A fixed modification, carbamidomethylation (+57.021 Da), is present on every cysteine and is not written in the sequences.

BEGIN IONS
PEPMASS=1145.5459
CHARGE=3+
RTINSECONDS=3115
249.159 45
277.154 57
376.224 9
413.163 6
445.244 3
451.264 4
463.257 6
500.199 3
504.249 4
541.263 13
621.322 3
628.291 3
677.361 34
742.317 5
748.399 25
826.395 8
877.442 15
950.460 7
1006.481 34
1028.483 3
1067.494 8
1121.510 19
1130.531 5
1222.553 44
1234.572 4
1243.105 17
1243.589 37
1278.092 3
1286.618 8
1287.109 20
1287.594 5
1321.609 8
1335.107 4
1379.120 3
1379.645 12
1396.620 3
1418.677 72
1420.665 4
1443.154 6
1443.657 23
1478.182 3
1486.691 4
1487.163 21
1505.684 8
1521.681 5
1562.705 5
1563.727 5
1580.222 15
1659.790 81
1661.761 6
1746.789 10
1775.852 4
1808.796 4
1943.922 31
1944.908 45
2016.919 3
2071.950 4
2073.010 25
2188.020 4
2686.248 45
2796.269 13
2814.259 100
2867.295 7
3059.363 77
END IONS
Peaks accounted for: y3+ at 451.26, y5+ at 677.36, y6+ at 748.40, y7+ at 877.44, y8+ at 1006.48, y9+ at 1121.51, y10+ at 1222.55, y11+ at 1321.61, y12+ at 1418.68, y13+ at 1505.68, y14+ at 1562.71, y15+ at 1659.79, y16+ at 1746.79, y18+ at 1944.91, y19+ at 2073.01, y20+ at 2188.02, y23++ at 1243.11, y24++ at 1286.62, y25+ at 2686.25, y26++ at 1379.12, y27+ at 2814.26, y28++ at 1443.15, y29++ at 1486.69, y30+ at 3059.36, b2+ at 277.15, b3+ at 376.22, b4+ at 463.26, b6+ at 621.32, b10+ at 950.46, b18+ at 1775.85, b21+ at 2016.92, b28++ at 1379.65, y19-NH3++ at 1028.48, y23-NH3++ at 1234.57, y24-NH3++ at 1278.09, y27-H2O+ at 2796.27, y28-H2O+ at 2867.30, y29-NH3++ at 1478.18, y30-NH3++ at 1521.68, b4-H2O+ at 445.24, b27-H2O++ at 1335.11, a2+ at 249.16, PEAD internal at 413.16, PEADK internal at 541.26, y24++ M+1 at 1287.11
Peptide: LYVSSAGANSPEADKPTSPGSPVTDEEAPELYR (0.99)
Chemical formula: C148H228N38O56 | Precursor error: -0.1 ppm | Matched intensity: 83% | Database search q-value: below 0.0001 | Order not fixed by the main ion series: L1-Y2, P11-A13, P16-T17, P29-E30, L31-R33

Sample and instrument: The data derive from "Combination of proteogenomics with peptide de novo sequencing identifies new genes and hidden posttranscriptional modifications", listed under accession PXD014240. Source species: Sordaria macrospora. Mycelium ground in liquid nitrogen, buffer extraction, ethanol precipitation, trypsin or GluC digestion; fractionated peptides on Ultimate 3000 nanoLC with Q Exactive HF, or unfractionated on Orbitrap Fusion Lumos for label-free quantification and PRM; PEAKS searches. Conditions of this sample: strain: R19027 (wild type); genotype: wild type; genome: PRJNA391581; material: mycelium; time: 7 days; medium: BMM liquid medium; method: trypsin digestion, pH 8. Protease for the digest: trypsin.